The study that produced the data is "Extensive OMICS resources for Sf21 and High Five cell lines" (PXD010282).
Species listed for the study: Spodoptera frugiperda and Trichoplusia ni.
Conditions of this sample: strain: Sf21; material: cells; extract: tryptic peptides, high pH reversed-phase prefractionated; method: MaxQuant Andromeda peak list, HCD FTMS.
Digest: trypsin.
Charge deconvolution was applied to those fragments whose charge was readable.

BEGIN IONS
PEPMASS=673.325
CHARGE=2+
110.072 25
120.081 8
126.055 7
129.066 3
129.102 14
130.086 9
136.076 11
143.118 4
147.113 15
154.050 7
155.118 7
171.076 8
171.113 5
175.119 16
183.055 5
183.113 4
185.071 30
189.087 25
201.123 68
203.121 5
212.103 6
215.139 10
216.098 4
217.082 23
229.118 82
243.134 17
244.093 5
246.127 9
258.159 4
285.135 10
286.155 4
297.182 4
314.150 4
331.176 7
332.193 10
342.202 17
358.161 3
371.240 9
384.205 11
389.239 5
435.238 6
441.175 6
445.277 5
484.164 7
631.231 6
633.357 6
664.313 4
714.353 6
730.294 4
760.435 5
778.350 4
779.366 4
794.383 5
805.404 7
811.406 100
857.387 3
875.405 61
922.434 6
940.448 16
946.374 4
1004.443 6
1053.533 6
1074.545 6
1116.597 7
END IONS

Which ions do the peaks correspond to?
{"175.119": "y1", "435.238": "y3", "664.313": "y5", "778.350": "y6", "875.405": "y7", "1004.443": "y8", "229.118": "b2", "342.202": "b3", "371.240": "y3-64", "714.353": "y6-64", "811.406": "y7-64", "857.387": "y7-18", "940.448": "y8-64", "1053.533": "y9-64", "201.123": "a2", "441.175": "PNND internal"}

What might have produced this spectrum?
DLLEPNNDIM[Oxidation]R
Confidence in the match: confident
Other candidates: none

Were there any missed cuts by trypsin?
No missed cleavages.

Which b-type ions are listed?
b2 and b3.